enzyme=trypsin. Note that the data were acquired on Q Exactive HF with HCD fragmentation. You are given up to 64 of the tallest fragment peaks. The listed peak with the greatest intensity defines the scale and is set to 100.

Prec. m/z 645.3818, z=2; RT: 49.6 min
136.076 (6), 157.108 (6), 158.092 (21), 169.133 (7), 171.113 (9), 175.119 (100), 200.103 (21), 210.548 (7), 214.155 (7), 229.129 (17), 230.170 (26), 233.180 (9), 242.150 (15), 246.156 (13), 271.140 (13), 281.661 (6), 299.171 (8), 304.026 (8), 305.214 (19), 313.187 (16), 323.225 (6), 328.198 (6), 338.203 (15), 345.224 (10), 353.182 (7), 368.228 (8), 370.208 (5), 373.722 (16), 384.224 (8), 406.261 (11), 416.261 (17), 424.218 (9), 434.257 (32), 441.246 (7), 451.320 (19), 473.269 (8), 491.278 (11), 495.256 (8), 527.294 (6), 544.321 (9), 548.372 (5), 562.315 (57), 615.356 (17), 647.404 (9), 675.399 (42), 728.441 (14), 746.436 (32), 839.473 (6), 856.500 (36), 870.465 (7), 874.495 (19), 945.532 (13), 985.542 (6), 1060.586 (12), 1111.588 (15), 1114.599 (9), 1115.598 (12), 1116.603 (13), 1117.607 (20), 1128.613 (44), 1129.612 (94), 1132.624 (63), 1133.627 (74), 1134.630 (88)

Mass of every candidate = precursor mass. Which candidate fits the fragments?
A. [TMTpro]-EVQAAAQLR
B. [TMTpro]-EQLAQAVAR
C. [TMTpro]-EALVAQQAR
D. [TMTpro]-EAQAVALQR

It is B, [TMTpro]-EQLAQAVAR. b and y ions that find a matching peak: 5 for A, 14 for B, 4 for C and 5 for D.

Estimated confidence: almost certain
Peak annotations: 157.108: y1-H2O, 158.092: y1-NH3, 175.119: y1, 229.129: y2-NH3, 242.150: internal AVA, 246.156: y2, 271.140: internal AQA, 299.171: internal QAV, 305.214: whole tag, 313.187: internal QLA, 328.198: y3-NH3, 345.224: y3, 370.208: internal AQAV, 384.224: internal LAQA, 406.261: a1, 416.261: y4, 434.257: b1, 441.246: internal QLAQ, 527.294: y5-NH3, 544.321: y5, 562.315: b2, 615.356: y6, 647.404: a3, 675.399: b3, 728.441: y7, 746.436: b4, 839.473: y8-NH3, 856.500: y8, 874.495: b5, 945.532: b6